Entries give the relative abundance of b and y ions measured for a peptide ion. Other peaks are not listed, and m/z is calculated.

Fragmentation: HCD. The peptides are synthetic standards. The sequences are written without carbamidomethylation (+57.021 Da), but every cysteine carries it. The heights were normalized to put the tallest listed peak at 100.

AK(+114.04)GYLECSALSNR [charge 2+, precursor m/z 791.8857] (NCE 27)
175.119:8 y1
289.162:4 y2
314.182:27 b2
371.204:8 b3
376.194:19 y3
489.278:9 y4
534.267:12 b4
560.315:8 y5
647.351:30 b5
756.367:17 y12++
776.394:9 b6
807.378:28 y7
936.424:45 b7
1023.456:1 b8
1049.504:42 y9
1094.494:4 b9
1207.578:6 b10
1212.568:18 y10
1269.589:100 y11
1294.610:2 b11

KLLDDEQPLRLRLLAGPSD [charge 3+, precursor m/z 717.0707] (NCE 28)
242.186:21 b2
318.130:7 y3
355.270:7 b3
470.297:7 b4
718.423:14 y13++
782.944:21 y14++
840.457:21 y15++
897.971:29 y16++
954.513:100 y17++
1011.055:50 y18++

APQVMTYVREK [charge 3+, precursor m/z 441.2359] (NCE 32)
147.113:21 y1
169.097:27 b2
266.166:8 y4++
276.155:5 y2
297.156:10 b3
347.698:21 y5++
396.224:15 b4
398.222:34 y6++
432.257:48 y3
463.742:42 y7++
513.276:39 y8++
527.265:5 b5
531.325:100 y4
577.305:27 y9++
625.832:19 y10++
628.312:2 b6
694.388:85 y5
795.436:100 y6
926.476:76 y7
1025.545:24 y8
1153.603:3 y9

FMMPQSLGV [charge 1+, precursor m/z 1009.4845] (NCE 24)
279.116:2 b2
410.157:2 b3
600.335:100 y6
635.268:8 b5
722.300:10 b6
731.376:21 y7
835.384:44 b7
892.406:10 b8

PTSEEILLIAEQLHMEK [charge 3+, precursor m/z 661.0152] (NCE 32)
147.113:12 y1
199.108:16 b2
272.631:2 y4++
276.155:6 y2
286.140:4 b3
393.202:2 y6++
407.196:18 y3
415.182:12 b4
457.724:4 y7++
493.242:12 y8++
549.784:11 y9++
606.326:6 y10++
657.309:83 b6
662.868:3 y11++
770.393:72 b7
783.932:4 y13++
785.397:20 y6
848.453:2 y14++
883.477:35 b8
891.969:5 y15++
914.440:44 y7
942.493:4 y16++
985.477:100 y8
996.561:4 b9
1098.561:53 y9
1196.641:2 b11
1211.645:24 y10
1324.729:11 y11
1437.813:2 y12

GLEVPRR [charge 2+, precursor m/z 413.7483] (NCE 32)
171.113:85 b2
175.119:75 y1
264.174:100 y4++
300.155:55 b3
328.696:24 y5++
331.220:3 y2
385.238:19 y6++
399.224:2 b4
428.273:74 y3
527.341:19 y4
652.378:11 b6
656.384:30 y5

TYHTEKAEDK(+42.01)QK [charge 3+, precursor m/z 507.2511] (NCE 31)
147.113:10 y1
265.118:10 b2
275.171:3 y2
380.685:4 b6++
402.177:19 b3
416.203:4 b7++
444.743:13 y7++
445.277:15 y3
480.725:1 b8++
503.225:3 b4
509.264:3 y8++
559.788:43 y9++
560.304:43 y4
623.291:4 b10++
628.318:100 y10++
632.267:4 b5
687.320:1 b11++
689.346:23 y5
709.849:8 y11++
760.384:28 y6
888.479:9 y7
1017.521:8 y8
1118.569:7 y9